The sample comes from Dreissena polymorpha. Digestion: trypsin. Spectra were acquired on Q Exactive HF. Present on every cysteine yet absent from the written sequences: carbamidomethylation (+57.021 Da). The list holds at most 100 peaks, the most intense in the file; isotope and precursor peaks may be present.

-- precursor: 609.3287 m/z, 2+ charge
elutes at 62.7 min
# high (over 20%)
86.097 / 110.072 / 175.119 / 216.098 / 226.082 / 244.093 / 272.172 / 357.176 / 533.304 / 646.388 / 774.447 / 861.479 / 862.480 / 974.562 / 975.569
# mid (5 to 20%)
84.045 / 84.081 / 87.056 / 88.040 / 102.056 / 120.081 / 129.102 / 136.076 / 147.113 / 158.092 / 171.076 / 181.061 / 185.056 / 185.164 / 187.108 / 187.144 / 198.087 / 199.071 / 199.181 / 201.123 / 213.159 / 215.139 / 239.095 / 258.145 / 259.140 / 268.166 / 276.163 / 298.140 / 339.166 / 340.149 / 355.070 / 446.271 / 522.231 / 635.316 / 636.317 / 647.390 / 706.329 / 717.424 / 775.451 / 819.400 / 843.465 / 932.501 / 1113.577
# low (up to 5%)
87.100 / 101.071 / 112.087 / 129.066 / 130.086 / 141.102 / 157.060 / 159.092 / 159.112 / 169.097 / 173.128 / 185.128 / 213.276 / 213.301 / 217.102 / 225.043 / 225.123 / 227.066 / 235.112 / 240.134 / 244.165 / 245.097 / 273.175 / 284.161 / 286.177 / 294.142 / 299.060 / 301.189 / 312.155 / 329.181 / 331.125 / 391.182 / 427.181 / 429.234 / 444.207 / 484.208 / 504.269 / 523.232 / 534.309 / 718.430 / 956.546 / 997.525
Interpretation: NELSGALSGLTR (0.99)
Mods: none; Molecular formula: C50H88N16O19; Monoisotopic mass: 1216.6412 Da; Bond coverage: 8 of 11; Organism: Dreissena polymorpha; Measured neutral mass: 1216.643 Da
Annotation: y1 at 175.119, y4 at 446.271, y5 at 533.304, y6 at 646.388, y7 at 717.424, y8 at 774.447, y9 at 861.479, y10 at 974.562, b2 at 244.093, b3 at 357.176, b4 at 444.207, y1-NH3 at 158.092, y2-NH3 at 259.140, y9-H2O at 843.465, y10-H2O at 956.546, b2-H2O at 226.082, b2-NH3 at 227.066, b3-H2O at 339.166, b3-NH3 at 340.149, b4-NH3 at 427.181, b5-NH3 at 484.208, a1 at 87.056, a2 at 216.098, a3 at 329.181, internal GA-CO at 101.071, internal GA at 129.066, internal LS-CO at 173.128, internal AL at 185.128, internal LT-CO at 187.144, internal LS at 201.123, internal LT at 215.139, internal LSG-H2O at 240.134, internal LSG at 258.145, imm(E-H2O) at 84.045, imm(L/I) at 86.097, imm(E) at 102.056, imm(R-NH3) at 112.087, imm(L/I) iso1 at 87.100, a2 iso1 at 217.102, b2 iso1 at 245.097, y5 iso1 at 534.309, y6 iso1 at 647.390, y7 iso1 at 718.430, y8 iso1 at 775.451, y9 iso1 at 862.480, y10 iso1 at 975.569